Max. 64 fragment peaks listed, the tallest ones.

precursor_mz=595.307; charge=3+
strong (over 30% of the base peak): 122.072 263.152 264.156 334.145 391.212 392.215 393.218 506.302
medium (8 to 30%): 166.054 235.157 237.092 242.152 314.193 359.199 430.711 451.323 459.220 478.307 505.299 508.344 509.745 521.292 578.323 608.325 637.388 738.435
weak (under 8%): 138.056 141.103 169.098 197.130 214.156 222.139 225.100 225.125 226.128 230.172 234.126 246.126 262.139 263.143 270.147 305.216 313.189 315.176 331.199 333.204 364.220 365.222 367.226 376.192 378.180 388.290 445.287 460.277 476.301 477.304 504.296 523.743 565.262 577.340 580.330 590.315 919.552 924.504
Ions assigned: [(451.32, "y1"), (508.34, "y2"), (637.39, "y3"), (738.44, "y4"), (924.50, "y6"), (521.29, "b2"), (608.33, "b3"), (430.71, "b5²⁺"), (459.22, "b6²⁺"), (523.74, "b7²⁺"), (590.32, "b3-H2O"), (565.26, "b8-H2O²⁺"), (580.33, "a3"), (305.22, "tag ion")]
Hits:
1. [TMTpro]-TDSHDGETEGK[TMTpro] [99%]
PTMs: a TMTpro tag on the N-terminus and a TMTpro tag on K11
Formula: C61[13C]14H120N16[15N]4O29
Calculated monoisotopic mass: 1782.8881 Da
Intensity explained: 18%
Bond coverage: 8 of 10
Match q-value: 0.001
From protein: Docking protein 1 (Dok1, P97465)
Location: 267-277
Species: Mus musculus
Order not shown by the fragments: T1-D2, H4-D5

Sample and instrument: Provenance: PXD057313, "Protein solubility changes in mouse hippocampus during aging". Source species: Mus musculus. Experimental condition: run type: fraction series; material: hippocampus; fraction: 14. Digestion protease: trypsin. Mass spectrometer: Orbitrap Exploris 480. Fragmentation method: HCD.